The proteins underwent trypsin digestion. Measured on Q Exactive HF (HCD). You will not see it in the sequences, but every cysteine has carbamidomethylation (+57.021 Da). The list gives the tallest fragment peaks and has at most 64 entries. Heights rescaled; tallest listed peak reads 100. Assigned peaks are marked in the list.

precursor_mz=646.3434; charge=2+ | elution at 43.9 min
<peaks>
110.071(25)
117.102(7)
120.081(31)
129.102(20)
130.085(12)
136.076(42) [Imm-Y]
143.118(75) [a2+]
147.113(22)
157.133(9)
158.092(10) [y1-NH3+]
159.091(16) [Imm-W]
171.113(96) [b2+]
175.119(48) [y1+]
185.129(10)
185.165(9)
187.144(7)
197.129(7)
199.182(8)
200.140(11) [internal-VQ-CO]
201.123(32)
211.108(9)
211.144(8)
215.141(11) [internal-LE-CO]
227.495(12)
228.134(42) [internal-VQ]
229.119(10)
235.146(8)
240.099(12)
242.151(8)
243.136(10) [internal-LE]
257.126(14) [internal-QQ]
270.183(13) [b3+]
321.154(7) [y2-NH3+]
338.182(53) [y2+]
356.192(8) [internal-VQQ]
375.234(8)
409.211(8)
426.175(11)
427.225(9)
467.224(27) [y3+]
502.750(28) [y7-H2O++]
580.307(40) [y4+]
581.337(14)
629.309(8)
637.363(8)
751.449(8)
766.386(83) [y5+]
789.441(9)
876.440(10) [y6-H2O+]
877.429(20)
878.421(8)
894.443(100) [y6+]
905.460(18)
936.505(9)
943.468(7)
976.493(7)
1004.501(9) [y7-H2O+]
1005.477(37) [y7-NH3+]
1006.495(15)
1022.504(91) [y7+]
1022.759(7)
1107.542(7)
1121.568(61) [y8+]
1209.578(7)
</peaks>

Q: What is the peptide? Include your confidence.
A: AVVQQWLEYR (secure, 99%)